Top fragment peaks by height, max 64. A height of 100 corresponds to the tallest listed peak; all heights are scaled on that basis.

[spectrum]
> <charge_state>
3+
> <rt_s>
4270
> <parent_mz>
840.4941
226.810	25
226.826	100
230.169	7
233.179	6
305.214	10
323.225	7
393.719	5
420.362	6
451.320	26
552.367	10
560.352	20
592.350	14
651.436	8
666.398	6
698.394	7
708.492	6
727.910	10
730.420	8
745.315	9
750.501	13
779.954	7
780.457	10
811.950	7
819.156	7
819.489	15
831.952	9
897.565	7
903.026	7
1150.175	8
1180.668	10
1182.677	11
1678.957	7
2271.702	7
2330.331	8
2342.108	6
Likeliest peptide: [TMTpro]-AM[Oxidation]IK[TMTpro]DPDGAVFVVTK[TMTpro] (confidence 99%)
PTMs: a TMTpro tag on the N-terminus, oxidation on M2, a TMTpro tag on K4 and a TMTpro tag on K15
Calculated monoisotopic mass: 2518.4651 Da
Bonds covered: 8 of 14
Protein match: Fimbrial assembly protein (pilP, Q6MPI7)
Protein positions: 171-185
Precursor neutral mass: 2518.460 Da
Residues whose order the peaks leave open: A1-M2, I3-D5, P6-D7, G8-V10
Interpreted peaks: 305.214: tag ion; 451.320: y(1); 552.367: y(2); 592.350: b(5)++; 651.436: y(3); 666.398: y(13)+++; 698.394: b(7)++; 750.501: y(4); 811.950: b(10)++; 819.156: parent-CH4SO+++; 819.489: parent-CH4SO+++ M+1; 897.565: y(5)

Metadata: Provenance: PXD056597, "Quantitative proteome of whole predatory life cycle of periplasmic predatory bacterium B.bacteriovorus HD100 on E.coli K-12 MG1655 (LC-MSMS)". Species of origin: Bdellovibrio bacteriovorus HD100. The sample: strain: HD100 and K-12 MG1655; material: cell pellet; genotype: wild type; medium: Ca/HEPES buffer. Proteolysis was carried out with trypsin. Note that the instrument was Orbitrap Fusion Lumos.